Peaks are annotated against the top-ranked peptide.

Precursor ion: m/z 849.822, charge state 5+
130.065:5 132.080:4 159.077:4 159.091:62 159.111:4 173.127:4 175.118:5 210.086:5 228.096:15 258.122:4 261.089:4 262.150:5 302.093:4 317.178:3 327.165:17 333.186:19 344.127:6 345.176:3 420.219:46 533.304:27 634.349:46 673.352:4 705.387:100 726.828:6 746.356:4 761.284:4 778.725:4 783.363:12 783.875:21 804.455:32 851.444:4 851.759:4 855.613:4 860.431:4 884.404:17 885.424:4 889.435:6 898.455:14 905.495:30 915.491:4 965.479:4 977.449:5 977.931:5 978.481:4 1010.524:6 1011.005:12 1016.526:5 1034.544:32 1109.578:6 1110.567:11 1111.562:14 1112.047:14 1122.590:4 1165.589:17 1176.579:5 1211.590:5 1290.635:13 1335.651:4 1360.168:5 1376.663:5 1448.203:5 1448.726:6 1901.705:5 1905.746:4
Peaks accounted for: 705.387 = y7, 159.091 = immonium W, 634.349 = y6, 420.219 = y4, 804.455 = y8, 1034.544 = y10, 905.495 = y9, 533.304 = y5, 333.186 = y3, 1165.589 = y11, 327.165 = b4-H2O, 228.096 = b3-H2O, 898.455 = b9-NH3, 889.435 = y16-NH3++, 1016.526 = y10-H2O, 262.150 = y2, 175.118 = y1, 258.122 = int AW, 860.431 = b25+++, 159.077 = b2, 261.089 = int ME, 965.479 = b28+++, 673.352 = b7, 345.176 = b4
First choice: GTSVQSIELVLPPHANHHGNTFGGQIMAWMETVATISASR
Assignment confidence: high, 90%
Alternative assignments: none
Bond coverage: 16 of 39
Order not shown by the fragments: G1-T2, S3-V4, Q5-I7, E8-Q25, I26-A28

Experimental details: The sample is from Homo sapiens. Proteins were subjected to digestion with trypsin. Tandem mass spectra were obtained by HCD.